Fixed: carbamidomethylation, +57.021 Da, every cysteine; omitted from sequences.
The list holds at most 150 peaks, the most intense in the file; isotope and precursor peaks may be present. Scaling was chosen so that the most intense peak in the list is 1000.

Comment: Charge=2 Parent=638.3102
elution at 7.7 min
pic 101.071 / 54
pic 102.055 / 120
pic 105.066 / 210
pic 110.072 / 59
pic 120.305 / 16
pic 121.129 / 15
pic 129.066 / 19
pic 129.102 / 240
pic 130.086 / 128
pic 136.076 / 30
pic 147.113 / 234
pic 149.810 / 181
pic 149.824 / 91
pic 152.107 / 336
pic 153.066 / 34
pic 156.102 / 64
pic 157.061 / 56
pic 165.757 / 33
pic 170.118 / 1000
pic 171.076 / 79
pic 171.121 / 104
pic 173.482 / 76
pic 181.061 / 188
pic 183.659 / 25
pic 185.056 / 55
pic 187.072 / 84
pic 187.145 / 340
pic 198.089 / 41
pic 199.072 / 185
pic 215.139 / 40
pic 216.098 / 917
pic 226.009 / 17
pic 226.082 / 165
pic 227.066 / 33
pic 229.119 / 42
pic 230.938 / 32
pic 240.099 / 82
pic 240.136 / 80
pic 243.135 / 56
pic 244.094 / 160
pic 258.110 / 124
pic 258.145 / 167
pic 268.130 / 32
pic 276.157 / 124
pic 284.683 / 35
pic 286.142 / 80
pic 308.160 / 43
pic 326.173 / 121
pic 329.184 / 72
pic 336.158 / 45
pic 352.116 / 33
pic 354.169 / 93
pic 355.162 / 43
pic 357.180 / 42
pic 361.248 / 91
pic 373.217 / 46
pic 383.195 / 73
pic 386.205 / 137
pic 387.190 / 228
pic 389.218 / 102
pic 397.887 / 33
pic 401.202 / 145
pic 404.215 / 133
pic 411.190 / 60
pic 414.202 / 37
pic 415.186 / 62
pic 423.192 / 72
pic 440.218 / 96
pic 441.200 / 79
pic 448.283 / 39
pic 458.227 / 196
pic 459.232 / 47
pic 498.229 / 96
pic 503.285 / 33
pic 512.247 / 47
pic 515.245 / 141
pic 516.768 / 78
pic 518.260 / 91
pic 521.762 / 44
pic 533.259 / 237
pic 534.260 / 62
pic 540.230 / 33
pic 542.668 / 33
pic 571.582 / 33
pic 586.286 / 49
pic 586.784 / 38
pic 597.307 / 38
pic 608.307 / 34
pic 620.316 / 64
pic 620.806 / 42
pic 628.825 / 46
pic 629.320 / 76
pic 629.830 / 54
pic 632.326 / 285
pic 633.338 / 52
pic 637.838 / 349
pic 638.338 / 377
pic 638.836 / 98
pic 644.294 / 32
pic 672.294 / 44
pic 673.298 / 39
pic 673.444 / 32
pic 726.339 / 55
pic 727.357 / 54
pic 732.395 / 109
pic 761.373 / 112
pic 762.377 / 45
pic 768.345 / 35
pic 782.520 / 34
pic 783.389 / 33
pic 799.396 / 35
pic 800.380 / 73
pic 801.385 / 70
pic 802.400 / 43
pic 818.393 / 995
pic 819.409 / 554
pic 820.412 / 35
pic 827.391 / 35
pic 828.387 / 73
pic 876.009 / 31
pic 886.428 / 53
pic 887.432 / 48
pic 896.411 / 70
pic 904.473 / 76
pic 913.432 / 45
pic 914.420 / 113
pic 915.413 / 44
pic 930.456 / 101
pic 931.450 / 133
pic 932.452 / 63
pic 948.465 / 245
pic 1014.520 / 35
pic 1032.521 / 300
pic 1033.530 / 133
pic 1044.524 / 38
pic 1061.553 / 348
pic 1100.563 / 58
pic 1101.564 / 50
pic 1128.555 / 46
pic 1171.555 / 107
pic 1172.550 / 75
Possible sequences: {"NEK[+86.0368]GEVEQEK": 0.90}
Modified residues: hydroxyisobutyrylation on K3
Chemical formula: C52H86N14O23
Calculated monoisotopic mass: 1274.5990 Da
Bonds covered: 8 of 9
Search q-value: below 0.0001
Protein match: Plasma membrane calcium-transporting ATPase 4 (Atp2b4, Q6Q477)
Position in protein: 734-743
Protein's organism: Mus musculus
Stretches of unproven order: N1-E2
Peaks accounted for: y1 at 147.11 | y2 at 276.16 | y3 at 404.22 | y4 at 533.26 | y5 at 632.33 | y6 at 761.37 | y7 at 818.39 | y8 at 1032.52 | y8(2+) at 516.77 | b2 at 244.09 | b3 at 458.23 | b4 at 515.25 | b5 at 644.29 | y1-H2O at 129.10 | y1-NH3 at 130.09 | y2-H2O at 258.15 | y3-H2O at 386.21 | y3-NH3 at 387.19 | y5-NH3(2+) at 308.16 | y7-H2O at 800.38 | y8-H2O at 1014.52 | b2-H2O at 226.08 | b2-NH3 at 227.07 | b3-H2O at 440.22 | b3-NH3 at 441.20 | b4-NH3 at 498.23 | b6-NH3 at 726.34 | a2 at 216.10 | internal-GEV-H2O at 268.13 | internal-GEV at 286.14 | internal-VEQ at 357.18 | internal-EK[+86.0368]G-H2O at 383.20 | internal-EK[+86.0368]G at 401.20 | internal-GEVE at 415.19 | immonium Q at 101.07 | immonium E at 102.06 | b3 isotope at 459.23 | y4 isotope at 534.26 | y6 isotope at 762.38 | y7-H2O isotope at 801.39 | y8 isotope at 1033.53

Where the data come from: This one is from Mus musculus. Digested with trypsin. Recorded with HCD fragmentation (instrument: Q Exactive Plus).